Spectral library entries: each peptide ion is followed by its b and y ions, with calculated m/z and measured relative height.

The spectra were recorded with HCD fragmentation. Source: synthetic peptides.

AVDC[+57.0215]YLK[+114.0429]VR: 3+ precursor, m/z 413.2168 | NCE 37
(171.11;230) "b2"
(175.12;519) "y1"
(274.19;519) "y2"
(286.14;90) "b3"
(396.74;10) "y5(2+)"
(446.17;20) "b4"
(516.33;999) "y3"
(629.41;939) "y4"
(792.47;769) "y5"
(952.50;80) "y6"
(1067.53;70) "y7"

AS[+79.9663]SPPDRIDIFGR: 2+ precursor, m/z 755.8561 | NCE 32
(175.12;290) "y1"
(232.14;50) "y2"
(379.21;60) "y3"
(438.76;689) "y7(2+)"
(492.29;999) "y4"
(544.80;30) "y9(2+)"
(593.32;470) "y10(2+)"
(607.32;90) "y5"
(636.84;380) "y11(2+)"
(720.40;110) "y6"
(876.51;60) "y7"

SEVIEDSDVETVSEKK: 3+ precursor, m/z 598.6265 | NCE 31
(147.11;70) "y1"
(217.08;999) "b2"
(275.21;110) "y2"
(316.15;280) "b3"
(404.25;30) "y3"
(429.23;40) "b4"
(460.26;40) "y8(2+)"
(491.28;210) "y4"
(517.77;20) "y9(2+)"
(558.28;30) "b5"
(561.29;90) "y10(2+)"
(590.35;90) "y5"
(618.80;190) "y11(2+)"
(683.32;430) "y12(2+)"
(691.40;240) "y6"
(739.86;460) "y13(2+)"
(789.40;230) "y14(2+)"
(820.44;320) "y7"
(875.36;30) "b8"
(919.51;160) "y8"
(1034.54;100) "y9"
(1121.57;120) "y10"
(1236.60;230) "y11"
(1365.64;210) "y12"

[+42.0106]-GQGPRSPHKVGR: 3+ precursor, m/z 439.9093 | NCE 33
(175.12;360) "y1"
(228.10;230) "b2"
(230.16;110) "y4(2+)"
(232.14;150) "y2"
(285.12;100) "b3"
(298.68;80) "y5(2+)"
(313.16;120) "b6(2+)"
(331.21;759) "y3"
(459.30;999) "y4"
(494.26;110) "b9(2+)"
(517.30;260) "y9(2+)"
(545.82;969) "y10(2+)"
(596.36;180) "y5"
(625.31;350) "b6"
(693.42;70) "y6"
(859.42;150) "b8"

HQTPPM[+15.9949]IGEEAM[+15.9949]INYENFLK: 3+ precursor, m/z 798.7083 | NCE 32
(147.11;280) "y1"
(232.62;80) "b4(2+)"
(260.20;240) "y2"
(261.16;50) "y4(2+)"
(266.12;310) "b2"
(281.14;450) "b5(2+)"
(354.66;549) "b6(2+)"
(367.17;370) "b3"
(407.27;100) "y3"
(411.20;80) "b7(2+)"
(439.71;400) "b8(2+)"
(464.23;70) "b4"
(504.23;230) "b9(2+)"
(521.31;330) "y4"
(568.76;320) "b10(2+)"
(604.27;270) "b11(2+)"
(650.35;280) "y5"
(708.31;979) "b6"
(813.41;470) "y6"
(821.40;519) "b7"
(878.42;240) "b8"
(927.46;999) "y7"
(1007.46;280) "b9"
(1014.48;380) "y17(2+)"
(1040.54;719) "y8"
(1136.50;210) "b10"
(1187.58;370) "y9"
(1207.54;110) "b11"
(1258.61;210) "y10"

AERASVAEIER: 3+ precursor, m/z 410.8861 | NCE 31
(175.12;999) "y1"
(201.09;200) "b2"
(209.13;40) "y3(2+)"
(258.13;60) "b5(2+)"
(304.16;410) "y2"
(357.19;60) "b3"
(417.25;899) "y3"
(428.23;80) "b4"
(515.26;639) "b5"
(515.79;110) "y9(2+)"
(546.29;929) "y4"
(580.31;50) "y10(2+)"
(614.33;679) "b6"
(617.33;779) "y5"
(685.36;310) "b7"
(716.39;70) "y6"
(814.41;160) "b8"